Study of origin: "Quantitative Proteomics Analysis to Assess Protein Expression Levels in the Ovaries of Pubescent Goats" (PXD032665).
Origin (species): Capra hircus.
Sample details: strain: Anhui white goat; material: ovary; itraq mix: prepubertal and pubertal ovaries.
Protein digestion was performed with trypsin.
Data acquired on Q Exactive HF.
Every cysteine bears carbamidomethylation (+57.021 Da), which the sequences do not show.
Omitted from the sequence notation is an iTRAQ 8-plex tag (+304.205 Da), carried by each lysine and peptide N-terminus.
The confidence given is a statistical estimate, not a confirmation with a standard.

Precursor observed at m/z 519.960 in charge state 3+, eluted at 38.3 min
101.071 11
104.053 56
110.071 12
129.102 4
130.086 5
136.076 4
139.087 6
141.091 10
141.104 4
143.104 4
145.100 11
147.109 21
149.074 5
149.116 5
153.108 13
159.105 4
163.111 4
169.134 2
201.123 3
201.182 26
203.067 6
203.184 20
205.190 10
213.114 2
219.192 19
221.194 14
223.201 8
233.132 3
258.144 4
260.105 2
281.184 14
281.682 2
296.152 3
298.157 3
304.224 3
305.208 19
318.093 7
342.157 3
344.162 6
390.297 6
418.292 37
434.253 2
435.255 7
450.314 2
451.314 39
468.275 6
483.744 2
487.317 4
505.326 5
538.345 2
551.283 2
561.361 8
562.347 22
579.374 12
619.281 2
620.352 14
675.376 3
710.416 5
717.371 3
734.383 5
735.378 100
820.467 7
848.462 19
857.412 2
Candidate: ISDDLMQK (confidence 0.99)
Elemental formula: C53[13C]14H116N16[15N]2O21S
Bonds covered: 7 of 7
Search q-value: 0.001
From protein: 26S proteasome non-ATPase regulatory subunit 3 (PSMD3, A0A452DQ02)
Residues: 187-194
Precursor neutral mass: 1556.858 Da
Ions assigned:
101.071: immonium Q
104.053: immonium M
203.067: int SD
260.105: int MQ
305.208: whole tag
318.093: int SDD
390.297: a1
418.292: b1
451.314: y1
487.317: b2-H2O
505.326: b2
561.361: y2-H2O
562.347: y2-NH3
579.374: y2
620.352: b3
710.416: y3
717.371: b4-H2O
735.378: b4
820.467: a5
848.462: b5